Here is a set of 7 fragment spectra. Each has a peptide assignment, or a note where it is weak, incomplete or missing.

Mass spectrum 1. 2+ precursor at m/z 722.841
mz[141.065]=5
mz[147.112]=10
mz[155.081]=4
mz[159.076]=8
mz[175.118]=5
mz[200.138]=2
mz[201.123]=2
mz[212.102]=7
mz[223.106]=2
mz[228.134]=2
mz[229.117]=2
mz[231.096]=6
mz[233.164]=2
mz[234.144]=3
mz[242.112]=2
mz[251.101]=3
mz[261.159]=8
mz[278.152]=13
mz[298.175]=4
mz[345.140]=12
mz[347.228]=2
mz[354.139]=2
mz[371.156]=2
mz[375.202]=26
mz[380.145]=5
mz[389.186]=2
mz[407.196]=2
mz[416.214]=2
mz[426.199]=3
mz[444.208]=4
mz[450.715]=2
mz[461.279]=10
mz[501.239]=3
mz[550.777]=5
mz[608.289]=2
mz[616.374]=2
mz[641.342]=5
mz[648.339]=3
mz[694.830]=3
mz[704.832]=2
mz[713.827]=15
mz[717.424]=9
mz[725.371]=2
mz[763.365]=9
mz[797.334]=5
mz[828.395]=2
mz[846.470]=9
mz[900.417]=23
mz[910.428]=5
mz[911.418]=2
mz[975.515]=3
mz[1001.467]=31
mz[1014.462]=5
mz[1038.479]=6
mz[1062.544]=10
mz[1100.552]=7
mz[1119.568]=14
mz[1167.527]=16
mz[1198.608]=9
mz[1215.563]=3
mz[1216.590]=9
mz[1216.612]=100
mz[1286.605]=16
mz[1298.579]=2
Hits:
* GTADVTHDLQEMK - 99%
Ion assignments:
147.112 → y1 +K
278.152 → y2 +M
407.196 → y3 +E
648.339 → y5 +LQ
763.365 → y6 +D
900.417 → y7 +H
450.715 → y7²⁺
1001.467 → y8 +T
501.239 → y8²⁺
1100.552 → y9 +V
550.777 → y9²⁺
1215.563 → y10 +D
608.289 → y10²⁺
1286.605 → y11 +A
159.076 → b2 +GT
345.140 → b4 +AD
444.208 → b5 +V
797.334 → b8 +THD
910.428 → b9 +L
1038.479 → b10 +Q
1167.527 → b11 +E
1298.579 → b12 +M
389.186 → y3-H2O
141.065 → b2-H2O
212.102 → b3-H2O
426.199 → b5-H2O
416.214 → a5
713.827 → precursor-H2O²⁺
201.123 → int(VT)
229.117 → int(DL)
354.139 → int(THD)

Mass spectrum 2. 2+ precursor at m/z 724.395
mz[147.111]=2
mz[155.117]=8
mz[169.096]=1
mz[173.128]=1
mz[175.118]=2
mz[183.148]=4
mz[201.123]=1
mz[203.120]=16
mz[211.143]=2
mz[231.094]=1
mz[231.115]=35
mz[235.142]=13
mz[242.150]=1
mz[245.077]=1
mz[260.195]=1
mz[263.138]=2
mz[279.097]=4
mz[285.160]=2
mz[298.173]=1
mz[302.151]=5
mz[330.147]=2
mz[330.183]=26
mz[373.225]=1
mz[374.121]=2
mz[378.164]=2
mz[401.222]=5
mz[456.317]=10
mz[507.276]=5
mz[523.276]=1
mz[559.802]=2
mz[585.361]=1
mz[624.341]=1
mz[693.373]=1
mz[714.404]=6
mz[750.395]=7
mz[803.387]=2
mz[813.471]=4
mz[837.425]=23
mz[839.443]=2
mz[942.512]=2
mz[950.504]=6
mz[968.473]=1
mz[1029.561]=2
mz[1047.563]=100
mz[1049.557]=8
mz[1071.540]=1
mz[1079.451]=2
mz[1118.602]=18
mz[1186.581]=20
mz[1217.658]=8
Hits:
* VMVAPISGSVTTGTK - 99%
Ion assignments:
147.111 → y1 +K
507.276 → y5
693.373 → y7 +SV
750.395 → y8 +G
837.425 → y9 +S
950.504 → y10 +I
1047.563 → y11 +P
1118.602 → y12 +A
559.802 → y12²⁺
1217.658 → y13 +V
231.115 → b2 +VM
330.183 → b3 +V
401.222 → b4 +A
1029.561 → y11-H2O
203.120 → a2
373.225 → a4
169.096 → int(AP)
173.128 → int(IS-CO)
183.148 → int(PI-CO)
201.123 → int(IS)
211.143 → int(PI)
298.173 → int(PIS)
302.151 → int(MVA)

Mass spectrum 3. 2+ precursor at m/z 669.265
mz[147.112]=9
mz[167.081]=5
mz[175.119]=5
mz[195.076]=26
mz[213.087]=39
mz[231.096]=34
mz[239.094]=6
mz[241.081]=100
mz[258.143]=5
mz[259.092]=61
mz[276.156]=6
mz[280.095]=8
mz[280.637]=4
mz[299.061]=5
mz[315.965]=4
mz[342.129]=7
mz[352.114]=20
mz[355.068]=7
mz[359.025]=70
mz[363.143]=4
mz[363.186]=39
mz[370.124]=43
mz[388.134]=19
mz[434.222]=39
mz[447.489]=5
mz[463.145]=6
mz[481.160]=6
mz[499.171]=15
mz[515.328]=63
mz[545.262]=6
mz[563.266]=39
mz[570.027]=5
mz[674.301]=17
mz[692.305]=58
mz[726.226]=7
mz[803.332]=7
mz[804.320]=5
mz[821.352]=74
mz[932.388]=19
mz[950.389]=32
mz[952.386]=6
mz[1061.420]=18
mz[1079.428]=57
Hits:
* EEEEEEEASEK - 99%
Ion assignments:
147.112 → y1 +K
276.156 → y2 +E
363.186 → y3 +S
434.222 → y4 +A
563.266 → y5 +E
692.305 → y6 +E
821.352 → y7 +E
950.389 → y8 +E
1079.428 → y9 +E
259.092 → b2 +EE
388.134 → b3 +E
258.143 → y2-H2O
545.262 → y5-H2O
674.301 → y6-H2O
803.332 → y7-H2O
804.320 → y7-NH3
932.388 → y8-H2O
1061.420 → y9-H2O
241.081 → b2-H2O
370.124 → b3-H2O
499.171 → b4-H2O
231.096 → a2

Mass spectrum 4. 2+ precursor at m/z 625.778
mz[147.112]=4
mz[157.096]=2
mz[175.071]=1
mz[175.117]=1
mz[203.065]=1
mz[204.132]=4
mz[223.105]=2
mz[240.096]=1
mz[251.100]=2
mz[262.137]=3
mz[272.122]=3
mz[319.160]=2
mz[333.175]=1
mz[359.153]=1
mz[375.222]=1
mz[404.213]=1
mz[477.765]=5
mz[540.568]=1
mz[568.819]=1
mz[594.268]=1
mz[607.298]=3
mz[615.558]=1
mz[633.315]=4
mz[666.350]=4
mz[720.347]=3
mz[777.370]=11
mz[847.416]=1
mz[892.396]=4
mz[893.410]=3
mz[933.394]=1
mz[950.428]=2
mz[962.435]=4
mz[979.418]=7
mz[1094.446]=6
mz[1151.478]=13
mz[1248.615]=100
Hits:
* VGDSDGSSNLDGK - 99%
Ion assignments:
147.112 → y1 +K
204.132 → y2 +G
319.160 → y3 +D
633.315 → y6 +SNL
720.347 → y7 +S
777.370 → y8 +G
892.396 → y9 +D
979.418 → y10 +S
1094.446 → y11 +D
1151.478 → y12 +G
157.096 → b2 +VG
272.122 → b3 +D
359.153 → b4 +S

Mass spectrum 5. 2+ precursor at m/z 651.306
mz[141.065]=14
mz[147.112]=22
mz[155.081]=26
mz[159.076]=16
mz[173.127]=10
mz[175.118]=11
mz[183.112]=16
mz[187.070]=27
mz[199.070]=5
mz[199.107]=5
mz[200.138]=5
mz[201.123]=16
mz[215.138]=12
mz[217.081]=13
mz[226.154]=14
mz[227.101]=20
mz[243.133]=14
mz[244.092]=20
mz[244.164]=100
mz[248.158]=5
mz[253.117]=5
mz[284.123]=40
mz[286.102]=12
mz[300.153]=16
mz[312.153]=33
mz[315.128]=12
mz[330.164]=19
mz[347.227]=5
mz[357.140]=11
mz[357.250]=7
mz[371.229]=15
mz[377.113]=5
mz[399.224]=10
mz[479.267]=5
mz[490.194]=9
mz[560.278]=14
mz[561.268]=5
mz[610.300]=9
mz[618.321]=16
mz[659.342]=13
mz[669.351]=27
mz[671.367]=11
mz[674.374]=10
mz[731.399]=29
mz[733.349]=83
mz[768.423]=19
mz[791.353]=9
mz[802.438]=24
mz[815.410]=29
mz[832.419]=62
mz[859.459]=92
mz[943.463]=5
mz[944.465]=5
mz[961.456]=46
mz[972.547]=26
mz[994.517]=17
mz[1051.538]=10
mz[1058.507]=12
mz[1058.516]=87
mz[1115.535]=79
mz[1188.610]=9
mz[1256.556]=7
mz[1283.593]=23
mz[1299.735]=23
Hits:
* GEGPEVDM[Oxidation]NLPK - 99%
Ion assignments:
147.112 → y1 +K
244.164 → y2 +P
357.250 → y3 +L
618.321 → y5 +M[Oxidation]N
733.349 → y6 +D
832.419 → y7 +V
961.456 → y8 +E
1058.516 → y9 +P
1115.535 → y10 +G
187.070 → b2 +GE
244.092 → b3 +G
226.154 → y2-H2O
669.351 → y6-CH4SO
768.423 → y7-CH4SO
943.463 → y8-H2O
994.517 → y9-CH4SO
1051.538 → y10-CH4SO
159.076 → a2
155.081 → int(GP)
199.107 → int(PE-CO)
227.101 → int(PE)
284.123 → int(EGP)
377.113 → int(DM[Oxidation]N)
490.194 → int(DM[Oxidation]NL)
944.465 → y8-H2O iso1

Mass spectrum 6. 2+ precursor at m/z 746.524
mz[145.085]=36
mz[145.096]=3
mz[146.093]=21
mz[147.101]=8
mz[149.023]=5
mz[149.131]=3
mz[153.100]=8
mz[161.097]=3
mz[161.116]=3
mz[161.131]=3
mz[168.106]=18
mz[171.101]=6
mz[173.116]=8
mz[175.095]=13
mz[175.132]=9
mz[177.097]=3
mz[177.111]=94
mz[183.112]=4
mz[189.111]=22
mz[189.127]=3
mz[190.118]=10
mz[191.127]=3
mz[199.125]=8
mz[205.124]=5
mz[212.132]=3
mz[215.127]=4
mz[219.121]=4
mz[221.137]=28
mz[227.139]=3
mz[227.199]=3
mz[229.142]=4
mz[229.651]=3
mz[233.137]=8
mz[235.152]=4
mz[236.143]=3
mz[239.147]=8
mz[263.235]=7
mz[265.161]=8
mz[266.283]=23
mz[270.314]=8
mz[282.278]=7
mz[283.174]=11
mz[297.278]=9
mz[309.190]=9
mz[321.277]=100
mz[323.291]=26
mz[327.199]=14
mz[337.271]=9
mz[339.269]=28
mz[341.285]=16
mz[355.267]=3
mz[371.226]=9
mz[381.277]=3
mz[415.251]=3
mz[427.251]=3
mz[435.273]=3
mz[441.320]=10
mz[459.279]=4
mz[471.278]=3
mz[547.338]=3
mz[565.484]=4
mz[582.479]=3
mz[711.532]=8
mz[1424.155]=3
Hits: no reliable match

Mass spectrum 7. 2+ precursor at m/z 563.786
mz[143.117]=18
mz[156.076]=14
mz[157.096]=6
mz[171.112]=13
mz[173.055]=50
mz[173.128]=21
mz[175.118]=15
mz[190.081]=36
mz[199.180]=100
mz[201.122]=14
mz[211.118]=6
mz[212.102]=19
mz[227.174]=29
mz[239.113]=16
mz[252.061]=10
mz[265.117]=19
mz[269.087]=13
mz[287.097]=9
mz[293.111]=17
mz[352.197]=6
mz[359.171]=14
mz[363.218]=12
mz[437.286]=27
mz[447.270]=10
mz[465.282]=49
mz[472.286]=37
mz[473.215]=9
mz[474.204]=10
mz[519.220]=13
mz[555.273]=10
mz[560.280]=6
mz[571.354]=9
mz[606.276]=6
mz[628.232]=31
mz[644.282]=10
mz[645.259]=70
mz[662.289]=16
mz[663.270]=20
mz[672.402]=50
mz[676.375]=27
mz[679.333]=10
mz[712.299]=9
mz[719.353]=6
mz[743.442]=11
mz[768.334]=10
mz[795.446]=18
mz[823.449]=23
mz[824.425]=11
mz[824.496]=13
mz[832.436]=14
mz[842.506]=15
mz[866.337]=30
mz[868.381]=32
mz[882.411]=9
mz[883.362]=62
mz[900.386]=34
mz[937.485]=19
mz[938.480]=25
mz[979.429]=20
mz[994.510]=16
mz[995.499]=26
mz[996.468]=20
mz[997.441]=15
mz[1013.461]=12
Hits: none found

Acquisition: The specimen is from Homo sapiens. The protease used was trypsin. The mass spectrometer used for acquisition was Q Exactive. The software merged each recognised isotope cluster into one peak at charge 1.